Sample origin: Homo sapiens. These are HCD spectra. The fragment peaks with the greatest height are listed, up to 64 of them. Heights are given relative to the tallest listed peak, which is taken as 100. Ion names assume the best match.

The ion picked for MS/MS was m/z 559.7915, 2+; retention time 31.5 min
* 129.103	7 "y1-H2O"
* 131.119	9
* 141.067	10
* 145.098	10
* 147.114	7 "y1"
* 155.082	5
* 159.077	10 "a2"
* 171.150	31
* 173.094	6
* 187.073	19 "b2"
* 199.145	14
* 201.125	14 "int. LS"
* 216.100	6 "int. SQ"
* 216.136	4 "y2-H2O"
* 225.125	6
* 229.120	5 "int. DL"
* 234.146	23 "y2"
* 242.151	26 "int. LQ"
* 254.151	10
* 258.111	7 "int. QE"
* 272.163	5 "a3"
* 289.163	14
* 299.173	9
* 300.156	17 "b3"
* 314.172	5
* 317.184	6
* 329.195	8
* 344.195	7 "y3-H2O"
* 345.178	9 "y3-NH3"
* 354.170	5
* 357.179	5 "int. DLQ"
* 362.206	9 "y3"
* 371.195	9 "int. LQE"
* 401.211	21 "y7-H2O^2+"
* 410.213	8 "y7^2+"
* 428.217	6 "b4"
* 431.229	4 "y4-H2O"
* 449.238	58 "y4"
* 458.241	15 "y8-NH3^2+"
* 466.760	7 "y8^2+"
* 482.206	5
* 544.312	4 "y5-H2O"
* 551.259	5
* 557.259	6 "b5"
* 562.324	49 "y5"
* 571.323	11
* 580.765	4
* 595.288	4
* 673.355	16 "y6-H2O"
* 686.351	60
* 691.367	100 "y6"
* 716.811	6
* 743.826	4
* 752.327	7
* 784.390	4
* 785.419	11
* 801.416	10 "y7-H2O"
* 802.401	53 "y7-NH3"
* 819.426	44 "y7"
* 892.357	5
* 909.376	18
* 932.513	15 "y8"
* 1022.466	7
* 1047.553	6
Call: ADLQELSQSK, near certain
Chemical formula: C46H79N13O19
Explained intensity: 67%
Bond coverage: 8 of 9
Measured neutral mass: 1117.568 Da